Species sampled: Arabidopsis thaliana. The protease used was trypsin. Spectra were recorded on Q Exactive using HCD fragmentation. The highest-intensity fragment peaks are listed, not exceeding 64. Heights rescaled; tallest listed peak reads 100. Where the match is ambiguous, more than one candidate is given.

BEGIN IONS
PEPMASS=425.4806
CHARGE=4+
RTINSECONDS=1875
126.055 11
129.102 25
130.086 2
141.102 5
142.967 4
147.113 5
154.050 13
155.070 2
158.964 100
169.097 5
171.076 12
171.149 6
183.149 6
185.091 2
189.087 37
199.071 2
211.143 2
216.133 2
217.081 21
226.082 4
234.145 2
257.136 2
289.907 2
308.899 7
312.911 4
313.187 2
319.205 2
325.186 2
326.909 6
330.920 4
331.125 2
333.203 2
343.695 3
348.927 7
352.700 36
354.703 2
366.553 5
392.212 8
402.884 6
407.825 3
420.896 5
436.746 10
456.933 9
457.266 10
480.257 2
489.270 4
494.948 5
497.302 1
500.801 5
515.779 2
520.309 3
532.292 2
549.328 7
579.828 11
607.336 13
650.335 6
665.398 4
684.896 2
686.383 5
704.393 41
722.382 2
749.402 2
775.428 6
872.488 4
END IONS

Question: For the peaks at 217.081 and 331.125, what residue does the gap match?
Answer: Delta = 114.044; match: asparagine (N) (residue mass 114.043).

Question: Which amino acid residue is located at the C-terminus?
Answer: K (lysine).

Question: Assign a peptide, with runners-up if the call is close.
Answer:
  SENPIKASPAPSKSASK | near certain

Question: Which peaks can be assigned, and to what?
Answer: 704.393 (y7), 189.087 (a2), 352.700 (y7^2+), 129.102 (y1-H2O), 217.081 (b2), 607.336 (y6), 579.828 (y12^2+), 436.746 (y9^2+), 457.266 (y14^3+ isotope), 456.933 (y14^3+), 392.212 (y4), 183.149 (int(PI-CO)), 775.428 (y8), 169.097 (int(PA)), 147.113 (y1), 141.102 (int(PA-CO)), 686.383 (y7-H2O), 494.948 (y15^3+), 872.488 (y9), 520.309 (y5), 343.695 (y7-H2O^2+), 234.145 (y2), 185.091 (int(SP)), 130.086 (y1-NH3), 480.257 (y10^2+), 684.896 (y14^2+), 313.187 (int(PSK)), 211.143 (int(PI)), 722.382 (b7-H2O), 325.186 (int(NPI)), 515.779 (y11^2+), 199.071 (b2-H2O), 331.125 (b3), 216.133 (y2-H2O)